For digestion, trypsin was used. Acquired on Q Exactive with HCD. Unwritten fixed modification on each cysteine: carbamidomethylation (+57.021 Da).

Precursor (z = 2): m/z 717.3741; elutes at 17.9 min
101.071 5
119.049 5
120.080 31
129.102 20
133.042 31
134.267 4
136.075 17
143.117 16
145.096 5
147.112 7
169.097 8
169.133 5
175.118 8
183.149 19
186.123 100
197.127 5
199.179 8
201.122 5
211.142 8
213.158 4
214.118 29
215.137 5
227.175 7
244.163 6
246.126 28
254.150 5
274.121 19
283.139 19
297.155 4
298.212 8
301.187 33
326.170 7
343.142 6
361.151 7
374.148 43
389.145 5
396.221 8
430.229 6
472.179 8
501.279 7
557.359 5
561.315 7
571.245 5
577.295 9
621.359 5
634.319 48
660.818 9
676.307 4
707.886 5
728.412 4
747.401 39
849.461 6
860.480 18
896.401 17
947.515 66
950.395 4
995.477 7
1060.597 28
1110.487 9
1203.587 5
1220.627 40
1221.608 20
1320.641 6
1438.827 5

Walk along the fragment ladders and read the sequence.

Since the precursor at m/z 717.3741 has charge 2+, its neutral mass is 1432.734 Da.

From a start of water plus a proton (19.018), the y ions read from the C-terminal end:
y1 147.112: +128.094 = K
y2 244.163: +97.051 = P
y3 301.187: +57.024 = G
y4 430.229: +129.042 = E
y5 577.295: +147.066 = F
y6 634.319: +57.024 = G
y7 747.401: +113.082 = L/I
y8 860.480: +113.079 = L/I
y9 947.515: +87.035 = S
y10 1060.597: +113.082 = L/I
y11 1220.627: +160.030 = C(+57.02)
The gap from the last y ion to the whole peptide (MH+) is 213.11, which corresponds to a gap consistent with G + R, or N + V

Reading the b ions from the N-terminus, with a proton (1.007) as the start:
b2 214.118: +213.111 = a gap consistent with G + R, or N + V
b3 374.148: +160.030 = C(+57.02)

The steps fix [213.111]CLSLLGFEGPK, where a mass stands for residues that they leave open. Any L could be I.

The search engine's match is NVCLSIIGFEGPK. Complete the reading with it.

The gap of 213.111 is NV, calculated 213.111.
Calculated mass 1432.738 Da; observed 1432.734 Da.

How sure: almost certain, 99%
Peak labels:
120.080	imm. F
129.102	y1-H2O
133.042	imm. C(cam)
147.112	y1
186.123	a2
199.179	int(II-CO)
201.122	int(LS)
214.118	b2
227.175	int(II)
244.163	y2
246.126	int(CL-CO)
274.121	int(CL)
301.187	y3
343.142	int(CLS-H2O)
361.151	int(CLS)
374.148	b3
430.229	y4
577.295	y5
634.319	y6
747.401	y7
860.480	y8
947.515	y9
1060.597	y10
1220.627	y11